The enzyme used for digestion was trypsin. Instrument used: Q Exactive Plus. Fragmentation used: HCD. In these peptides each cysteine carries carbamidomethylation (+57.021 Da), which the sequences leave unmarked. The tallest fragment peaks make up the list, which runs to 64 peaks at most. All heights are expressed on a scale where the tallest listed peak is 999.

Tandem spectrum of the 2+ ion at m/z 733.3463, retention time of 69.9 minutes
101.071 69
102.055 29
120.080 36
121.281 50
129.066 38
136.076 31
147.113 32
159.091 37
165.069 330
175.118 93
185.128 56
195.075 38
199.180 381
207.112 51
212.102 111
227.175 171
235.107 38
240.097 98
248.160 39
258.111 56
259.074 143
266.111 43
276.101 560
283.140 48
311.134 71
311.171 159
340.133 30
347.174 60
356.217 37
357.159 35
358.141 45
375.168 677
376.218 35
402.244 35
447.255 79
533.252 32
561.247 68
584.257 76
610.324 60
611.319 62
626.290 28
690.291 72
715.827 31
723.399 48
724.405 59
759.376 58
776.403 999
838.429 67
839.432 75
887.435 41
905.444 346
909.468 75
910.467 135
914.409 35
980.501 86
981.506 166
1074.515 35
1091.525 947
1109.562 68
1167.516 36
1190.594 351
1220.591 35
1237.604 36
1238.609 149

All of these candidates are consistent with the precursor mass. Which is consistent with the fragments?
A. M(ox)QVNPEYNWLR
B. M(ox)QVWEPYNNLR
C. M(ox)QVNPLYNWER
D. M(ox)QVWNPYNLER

Answer: B
Matched ions (b and y): 5 for A, 10 for B, 5 for C and 7 for D.

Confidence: secure, 99%
Explained peaks: 776.403 (y6), 1091.525 (y8), 375.168 (b3), 276.101 (b2), 1190.594 (y9), 905.444 (y7), 311.171 (b3-CH4SO), 259.074 (b2-NH3), 212.102 (b2-CH4SO), 175.118 (y1), 690.291 (b5), 101.071 (Q immonium), 561.247 (b4), 347.174 (a3), 759.376 (y6-NH3), 358.141 (b3-NH3), 887.435 (y7-H2O), 159.091 (W immonium), 402.244 (y3), 357.159 (b3-H2O), 533.252 (a4), 136.076 (Y immonium), 102.055 (E immonium), 626.290 (b5-CH4SO)